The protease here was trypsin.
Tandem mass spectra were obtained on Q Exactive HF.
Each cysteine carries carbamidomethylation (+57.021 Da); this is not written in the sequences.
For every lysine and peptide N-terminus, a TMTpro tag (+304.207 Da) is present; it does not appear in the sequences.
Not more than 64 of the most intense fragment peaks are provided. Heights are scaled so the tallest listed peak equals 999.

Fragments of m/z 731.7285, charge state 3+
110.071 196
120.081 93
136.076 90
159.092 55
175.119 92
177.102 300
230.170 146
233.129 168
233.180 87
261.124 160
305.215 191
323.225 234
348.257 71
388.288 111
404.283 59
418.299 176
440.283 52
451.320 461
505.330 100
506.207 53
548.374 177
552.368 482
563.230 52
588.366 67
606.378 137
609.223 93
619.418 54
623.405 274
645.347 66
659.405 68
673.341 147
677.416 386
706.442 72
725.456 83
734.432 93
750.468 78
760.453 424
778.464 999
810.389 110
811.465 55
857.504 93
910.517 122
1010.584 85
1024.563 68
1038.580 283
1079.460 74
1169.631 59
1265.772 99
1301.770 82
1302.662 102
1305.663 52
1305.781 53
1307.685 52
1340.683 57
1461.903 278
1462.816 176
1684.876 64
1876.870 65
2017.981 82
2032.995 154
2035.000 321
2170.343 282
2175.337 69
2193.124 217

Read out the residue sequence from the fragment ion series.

The neutral mass is 2192.164 Da for the 3+ precursor at m/z 731.7285.

Here is the y series, read from the C-terminus and starting from water plus a proton (19.018):
y1 451.320: +432.302 = K(+304.21)
y2 552.368: +101.048 = T
y3 623.405: +71.037 = A
y? 910.517: +287.112 = a gap (could be T + W, in either order)
y? 1024.563: +114.046 = N
Step from the last y ion to MH+: 1168.61 = a gap that this step does not resolve

b series, read from the N-terminus, starting from a proton (1.007):
b1 418.299: +417.292 = L/I with the terminal +304.21
b2 505.330: +87.031 = S
b3 606.378: +101.048 = T
b4 677.416: +71.038 = A
b5 778.464: +101.048 = T
b7 1038.580: +260.116 = a gap (could be L/I + M(+15.99), or P + Y, in either order)
b8 1169.631: +131.051 = M
b10 1340.683: +171.052 = a gap (could be G + N, in either order)

Joining the ladders at b 1340.683 and y 910.517: 57.02 = G
Joining the ladders at b 1340.683 and y 623.405: 230.09 = a gap (could be E + T, or M + V, in either order)

The steps fix LSTAT[gap 260.116]MNG[gap 230.09]ATK, where a mass stands for residues that they leave open. Read L as L or I.

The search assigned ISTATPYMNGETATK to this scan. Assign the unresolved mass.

Gap 260.116 -> PY (260.116)
Gap 230.09 -> ET (230.090)
Calculated mass 2192.164 Da; observed 2192.164 Da.

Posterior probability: 0.99
Assignments:
778.464	b5
552.368	y2
451.320	y1
760.453	b5-H2O
677.416	b4
1038.580	b7
623.405	y3
305.215	intact tag
418.299	b1
233.129	PY-CO internal
261.124	PY internal
606.378	b3
910.517	y6
505.330	b2
857.504	b6-H2O
136.076	imm Y
1010.584	a7
750.468	a5
706.442	y4-H2O
1024.563	y7
659.405	b4-H2O
588.366	b3-H2O
1169.631	b8
1340.683	b10
506.207	PYMN internal
563.230	PYMNG internal